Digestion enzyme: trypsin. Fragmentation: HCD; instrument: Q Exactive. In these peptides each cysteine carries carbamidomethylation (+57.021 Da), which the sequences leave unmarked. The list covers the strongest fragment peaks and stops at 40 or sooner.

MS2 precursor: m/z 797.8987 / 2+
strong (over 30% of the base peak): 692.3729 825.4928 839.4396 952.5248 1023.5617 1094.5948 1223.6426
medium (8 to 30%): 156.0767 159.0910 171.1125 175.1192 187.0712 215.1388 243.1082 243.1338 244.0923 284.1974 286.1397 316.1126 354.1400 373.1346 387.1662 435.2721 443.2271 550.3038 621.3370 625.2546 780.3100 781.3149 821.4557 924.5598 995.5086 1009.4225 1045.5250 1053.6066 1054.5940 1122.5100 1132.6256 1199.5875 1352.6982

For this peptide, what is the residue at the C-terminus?
That is arginine (R).

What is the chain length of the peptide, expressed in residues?
Number of residues: 16.

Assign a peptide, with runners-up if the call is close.
GAGGEEAALFAADLFR - secure, 99%

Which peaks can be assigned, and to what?
839.4396 → y7
1023.5617 → y9
952.5248 → y8
1094.5948 → y10
1223.6426 → y11
692.3729 → y6
244.0923 → internal-GGE
187.0712 → internal-GE
175.1192 → y1
621.3370 → y5
435.2721 → y3
1352.6982 → y12
316.1126 → internal-GEE
354.1400 → b5-H2O
373.1346 → internal-GGEE
550.3038 → y4
243.1082 → b4
625.2546 → b8-H2O

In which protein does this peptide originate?
Peptide chain release factor 1 (prfA, O67032), residues 121 to 136.

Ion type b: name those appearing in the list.
b4.

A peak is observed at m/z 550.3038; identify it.
The ion at m/z 550.3038 is y4, corresponding to the last 4 residues (DLFR), charge 1+.

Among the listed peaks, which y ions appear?
y1, y3, y4, y5, y6, y7, y8, y9, y10, y11 and y12.